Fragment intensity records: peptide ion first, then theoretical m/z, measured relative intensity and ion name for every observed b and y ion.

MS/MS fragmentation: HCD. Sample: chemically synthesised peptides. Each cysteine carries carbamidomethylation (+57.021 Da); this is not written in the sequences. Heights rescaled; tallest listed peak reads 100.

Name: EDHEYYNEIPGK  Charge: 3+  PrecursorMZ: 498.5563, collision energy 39
147.113|18 "y1"
151.097|2 "y3(2+)"
204.134|39 "y2"
301.187|100 "y3"
382.136|17 "b3"
414.271|7 "y4"
511.178|21 "b4"
543.314|2 "y5"
625.296|1 "y10(2+)"
657.357|2 "y6"
674.242|15 "b5"
837.305|4 "b6"
951.348|3 "b7"
1080.391|1 "b8"

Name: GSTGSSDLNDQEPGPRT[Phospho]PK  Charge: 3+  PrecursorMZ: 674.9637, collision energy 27
145.061|7 "b2"
147.113|4 "y1"
244.166|39 "y2"
246.108|3 "b3"
303.130|3 "b4"
390.162|5 "b5"
416.707|15 "y7(2+)"
545.258|5 "y9(2+)"
581.281|7 "y4"
602.772|6 "y10(2+)"
659.793|23 "y11(2+)"
716.335|28 "y12(2+)"
773.849|30 "y13(2+)"
817.365|57 "y14(2+)"
832.408|20 "y7"
860.881|63 "y15(2+)"
889.391|100 "y16(2+)"
939.915|27 "y17(2+)"
1204.536|4 "y10"

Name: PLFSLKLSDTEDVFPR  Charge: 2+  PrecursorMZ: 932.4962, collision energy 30
175.119|43 "y1"
211.144|100 "b2"
272.172|15 "y2"
358.213|26 "b3"
419.240|12 "y3"
445.245|40 "b4"
518.309|57 "y4"
558.329|54 "b5"
633.336|14 "y5"
653.836|5 "y11(2+)"
686.424|18 "b6"
710.378|5 "y12(2+)"
753.894|12 "y13(2+)"
762.378|5 "y6"
799.508|20 "b7"
827.428|17 "y14(2+)"
863.426|45 "y7"
978.453|23 "y8"
1001.567|5 "b9"
1065.485|83 "y9"
1178.569|92 "y10"
1306.664|55 "y11"
1419.748|12 "y12"
1506.780|17 "y13"
1653.848|5 "y14"

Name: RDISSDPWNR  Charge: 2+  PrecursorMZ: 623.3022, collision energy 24
175.119|3 "y1"
272.135|3 "b2"
572.294|99 "y4"
674.310|100 "b6"
974.469|2 "y8"
1071.485|2 "b9"
1089.496|1 "y9"